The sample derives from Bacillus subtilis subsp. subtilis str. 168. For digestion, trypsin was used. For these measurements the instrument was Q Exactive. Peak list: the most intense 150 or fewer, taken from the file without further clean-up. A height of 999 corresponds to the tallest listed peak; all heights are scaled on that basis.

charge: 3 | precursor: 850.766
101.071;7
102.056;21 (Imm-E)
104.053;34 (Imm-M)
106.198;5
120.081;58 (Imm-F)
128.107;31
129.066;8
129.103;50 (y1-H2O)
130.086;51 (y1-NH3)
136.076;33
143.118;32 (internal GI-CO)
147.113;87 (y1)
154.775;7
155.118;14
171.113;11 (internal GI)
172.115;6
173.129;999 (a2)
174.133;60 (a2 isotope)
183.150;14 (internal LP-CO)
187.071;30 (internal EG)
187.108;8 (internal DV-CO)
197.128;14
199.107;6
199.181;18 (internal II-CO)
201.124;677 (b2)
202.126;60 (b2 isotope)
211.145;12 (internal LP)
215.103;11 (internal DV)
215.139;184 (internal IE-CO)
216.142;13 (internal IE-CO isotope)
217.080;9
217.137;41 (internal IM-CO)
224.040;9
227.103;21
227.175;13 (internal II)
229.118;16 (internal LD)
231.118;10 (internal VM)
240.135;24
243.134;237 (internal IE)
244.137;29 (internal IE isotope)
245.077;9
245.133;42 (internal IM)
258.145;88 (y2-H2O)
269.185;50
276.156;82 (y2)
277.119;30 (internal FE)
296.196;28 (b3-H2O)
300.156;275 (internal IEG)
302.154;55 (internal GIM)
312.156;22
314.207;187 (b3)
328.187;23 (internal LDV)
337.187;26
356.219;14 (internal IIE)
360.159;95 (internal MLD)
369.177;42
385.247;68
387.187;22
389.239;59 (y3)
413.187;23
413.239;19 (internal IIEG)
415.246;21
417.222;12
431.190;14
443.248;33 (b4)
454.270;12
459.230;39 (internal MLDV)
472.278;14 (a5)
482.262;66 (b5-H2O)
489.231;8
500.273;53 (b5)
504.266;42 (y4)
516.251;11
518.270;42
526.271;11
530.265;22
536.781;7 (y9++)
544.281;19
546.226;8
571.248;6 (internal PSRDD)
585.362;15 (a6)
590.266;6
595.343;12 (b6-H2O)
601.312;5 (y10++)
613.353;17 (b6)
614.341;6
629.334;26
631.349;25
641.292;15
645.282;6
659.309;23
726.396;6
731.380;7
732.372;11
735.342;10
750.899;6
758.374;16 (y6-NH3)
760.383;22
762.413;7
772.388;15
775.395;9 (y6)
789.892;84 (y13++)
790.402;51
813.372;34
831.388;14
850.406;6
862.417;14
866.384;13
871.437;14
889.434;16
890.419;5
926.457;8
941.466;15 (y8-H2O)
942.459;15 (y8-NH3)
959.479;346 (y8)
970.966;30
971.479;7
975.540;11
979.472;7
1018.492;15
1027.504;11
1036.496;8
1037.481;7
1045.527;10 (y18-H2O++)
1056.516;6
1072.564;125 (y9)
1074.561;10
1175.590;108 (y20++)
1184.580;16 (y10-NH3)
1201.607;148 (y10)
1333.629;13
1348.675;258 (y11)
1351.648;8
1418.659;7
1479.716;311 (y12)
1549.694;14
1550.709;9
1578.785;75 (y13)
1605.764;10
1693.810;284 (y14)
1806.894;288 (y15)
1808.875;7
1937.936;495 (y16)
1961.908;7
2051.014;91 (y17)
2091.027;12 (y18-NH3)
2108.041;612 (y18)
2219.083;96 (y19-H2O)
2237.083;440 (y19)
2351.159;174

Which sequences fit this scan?
SIIEGIMLDVMFELPSRDDIEK (very strong, 99%)

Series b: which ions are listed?
b2, b3, b4, b5 and b6.

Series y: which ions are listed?
y1, y2, y3, y4, y6, y8, y9, y10, y11, y12, y13, y14, y15, y16, y17, y18, y19 and y20.

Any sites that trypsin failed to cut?
Total missed: 1 (after R17).

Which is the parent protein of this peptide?
ATP-dependent Clp protease ATP-binding subunit ClpX (clpX, P50866), residues 368 to 389.